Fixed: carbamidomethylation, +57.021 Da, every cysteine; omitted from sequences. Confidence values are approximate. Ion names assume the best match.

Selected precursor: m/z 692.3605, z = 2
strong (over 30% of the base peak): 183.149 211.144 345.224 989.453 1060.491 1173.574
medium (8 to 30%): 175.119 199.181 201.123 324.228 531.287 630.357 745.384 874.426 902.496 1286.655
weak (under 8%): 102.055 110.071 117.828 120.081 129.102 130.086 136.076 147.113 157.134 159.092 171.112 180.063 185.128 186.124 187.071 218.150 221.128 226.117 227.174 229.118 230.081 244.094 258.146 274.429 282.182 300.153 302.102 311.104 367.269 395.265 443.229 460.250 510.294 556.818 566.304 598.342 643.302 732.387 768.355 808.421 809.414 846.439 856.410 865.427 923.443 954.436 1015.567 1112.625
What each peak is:
ion	m/z
imm(E)	102.055
internal-LA-CO	157.134
internal-VA	171.112
y1	175.119
a2	183.149
internal-LA	185.128
internal-AD	187.071
internal-LL-CO	199.181
b2	211.144
internal-LL	227.174
internal-ADG	244.094
internal-LAD	300.153
b3	324.228
y3	345.224
a4	367.269
b4	395.265
y4-NH3	443.229
y4	460.250
b5	510.294
y5	531.287
y6	630.357
y7	745.384
y8-H2O	856.410
y8	874.426
y9	989.453
y10	1060.491
y11	1173.574
y12	1286.655
Candidate peptides:
- PLLADEDVADGLR - very high, 99%
Formula: C59H98N16O22
Calculated mass: 1382.7042 Da
Mass error: +1.7 ppm
Protein's organism: Drosophila melanogaster
Precursor neutral mass: 1382.706 Da
Order not shown by the fragments: G11-L12

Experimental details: The sample originates from Drosophila melanogaster. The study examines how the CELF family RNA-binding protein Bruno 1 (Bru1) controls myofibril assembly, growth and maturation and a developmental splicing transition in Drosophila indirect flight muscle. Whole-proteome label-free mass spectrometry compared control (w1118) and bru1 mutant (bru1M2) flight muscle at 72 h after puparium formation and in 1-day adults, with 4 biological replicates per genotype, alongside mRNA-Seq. Conditions of this sample: material: flight muscle. Digest: trypsin. MS/MS on Q Exactive HF, fragmentation by HCD.